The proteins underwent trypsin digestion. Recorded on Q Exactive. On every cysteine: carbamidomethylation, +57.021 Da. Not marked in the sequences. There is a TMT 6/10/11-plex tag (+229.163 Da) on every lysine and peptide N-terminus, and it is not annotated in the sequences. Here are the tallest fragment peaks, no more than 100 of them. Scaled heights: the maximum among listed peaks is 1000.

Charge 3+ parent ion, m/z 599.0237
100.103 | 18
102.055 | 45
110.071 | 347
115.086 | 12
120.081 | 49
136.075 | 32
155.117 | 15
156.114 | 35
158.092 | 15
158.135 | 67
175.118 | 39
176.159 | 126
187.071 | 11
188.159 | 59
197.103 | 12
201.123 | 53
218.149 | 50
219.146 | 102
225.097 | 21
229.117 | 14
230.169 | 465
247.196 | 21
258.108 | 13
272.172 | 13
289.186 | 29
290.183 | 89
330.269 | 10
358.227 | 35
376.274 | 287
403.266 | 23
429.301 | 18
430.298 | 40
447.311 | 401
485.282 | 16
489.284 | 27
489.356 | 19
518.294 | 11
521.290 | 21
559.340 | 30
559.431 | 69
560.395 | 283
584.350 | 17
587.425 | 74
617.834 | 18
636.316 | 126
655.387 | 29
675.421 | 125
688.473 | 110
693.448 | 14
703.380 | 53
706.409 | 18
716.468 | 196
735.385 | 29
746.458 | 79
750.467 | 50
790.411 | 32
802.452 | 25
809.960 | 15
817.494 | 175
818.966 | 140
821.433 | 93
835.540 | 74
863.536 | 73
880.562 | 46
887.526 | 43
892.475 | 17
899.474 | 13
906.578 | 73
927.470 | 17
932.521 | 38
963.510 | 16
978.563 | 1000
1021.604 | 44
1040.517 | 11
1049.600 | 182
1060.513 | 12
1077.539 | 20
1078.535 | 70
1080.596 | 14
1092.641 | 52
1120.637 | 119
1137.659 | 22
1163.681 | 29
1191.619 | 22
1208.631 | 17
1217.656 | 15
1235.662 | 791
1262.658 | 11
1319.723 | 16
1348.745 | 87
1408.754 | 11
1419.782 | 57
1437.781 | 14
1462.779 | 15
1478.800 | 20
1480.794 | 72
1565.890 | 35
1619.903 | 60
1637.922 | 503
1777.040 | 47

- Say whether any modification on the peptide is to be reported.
  Negative.

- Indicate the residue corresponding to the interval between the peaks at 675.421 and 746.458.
  The distance between the peaks is 71.037, which fits the residue mass of alanine (A), 71.037.

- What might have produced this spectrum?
  * KEFDAADIAK [99%]

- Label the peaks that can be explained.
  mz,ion
978.56,b4
1235.66,b7
230.17,intact tag
447.31,y2
376.27,y1
560.40,y3
716.47,b2
1049.60,b5
817.49,y6
675.42,y4
1120.64,b6
688.47,a2
1348.75,b8
746.46,y5
587.43,b1
835.54,a3
863.54,b3
559.43,a1
1419.78,b9
201.12,int DI-CO
1092.64,a6
120.08,immonium F
102.06,immonium E
1021.60,a5
932.52,y7
429.30,y2-H2O
1208.63,y9
1217.66,b7-H2O
229.12,int DI
258.11,int DAA
187.07,int DA